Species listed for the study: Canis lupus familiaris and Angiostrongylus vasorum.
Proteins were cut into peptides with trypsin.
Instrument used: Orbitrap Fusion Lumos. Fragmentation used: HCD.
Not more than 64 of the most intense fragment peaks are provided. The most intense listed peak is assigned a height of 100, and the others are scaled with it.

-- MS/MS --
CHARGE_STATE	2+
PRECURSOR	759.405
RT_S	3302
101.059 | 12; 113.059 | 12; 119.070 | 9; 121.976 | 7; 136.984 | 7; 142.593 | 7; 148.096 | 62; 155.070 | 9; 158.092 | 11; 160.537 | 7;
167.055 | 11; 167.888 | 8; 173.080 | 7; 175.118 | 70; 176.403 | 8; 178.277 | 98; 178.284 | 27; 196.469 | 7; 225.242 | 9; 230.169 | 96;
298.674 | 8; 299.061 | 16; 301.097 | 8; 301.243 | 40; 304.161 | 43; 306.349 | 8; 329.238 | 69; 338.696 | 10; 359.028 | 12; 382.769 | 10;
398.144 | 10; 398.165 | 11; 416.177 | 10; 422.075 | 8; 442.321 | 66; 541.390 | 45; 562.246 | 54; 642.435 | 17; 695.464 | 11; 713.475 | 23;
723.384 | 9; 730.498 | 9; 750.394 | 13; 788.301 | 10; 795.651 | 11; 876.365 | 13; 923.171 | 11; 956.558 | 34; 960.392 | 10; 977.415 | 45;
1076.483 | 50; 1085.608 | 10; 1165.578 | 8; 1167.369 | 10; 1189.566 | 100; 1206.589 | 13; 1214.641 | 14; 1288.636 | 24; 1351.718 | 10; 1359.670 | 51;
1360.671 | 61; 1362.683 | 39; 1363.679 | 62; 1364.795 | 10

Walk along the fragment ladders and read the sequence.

The precursor at m/z 759.405, charge 2+, has a neutral mass of 1516.795 Da.

y series, read from the C-terminus, beginning at water plus a proton (19.018):
y1 175.118: +156.100 = R
y2 304.161: +129.043 = E
y4 562.246: +258.085 = tentatively E + E
y ion 876.365: +314.119 = possibly Q + W
y ion 977.415: +101.050 = T
y ion 1076.483: +99.068 = V
y ion 1189.566: +113.083 = L/I
What remains between the final y ion and the whole peptide (MH+)? 328.24 = V with the terminal +229.16

Series: b; read from: N-terminus; start: a proton (1.007):
b1 329.238: +328.231 = V with the terminal +229.16
b2 442.321: +113.083 = L/I
b3 541.390: +99.069 = V
b4 642.435: +101.045 = T
b5 713.475: +71.040 = A
b7 956.558: +243.083 = possibly D + Q, or E + N, or G + W
b8 1085.608: +129.050 = E
b9 1214.641: +129.033 = E
(MH+ - H2O) less the final b ion: 285.15 = possibly E + R, or V + W

Putting the steps together: [TMT6plex]-VLVTA(243.083 Da)EEER. This is not a full sequence. I and L are not distinguished.

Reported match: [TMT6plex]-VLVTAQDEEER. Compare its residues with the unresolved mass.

QD weighs 243.086, for the gap of 243.083.
The peptide's calculated mass is 1516.794 Da.

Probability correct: 0.99
Marked peaks: 175.118 y1 +R | 304.161 y2 +E | 562.246 y4 +EE | 876.365 y7 +AQD | 977.415 y8 +T | 1076.483 y9 +V | 1189.566 y10 +L | 329.238 b1 +[TMT6plex]-V | 442.321 b2 +L | 541.390 b3 +V | 642.435 b4 +T | 713.475 b5 +A | 956.558 b7 +QD | 1085.608 b8 +E | 1214.641 b9 +E | 158.092 y1-NH3 | 416.177 y3-NH3 | 788.301 y6-NH3 | 960.392 y8-NH3 | 695.464 b5-H2O | 301.243 a1 | 750.394 p-H2O++ | 230.169 intact tag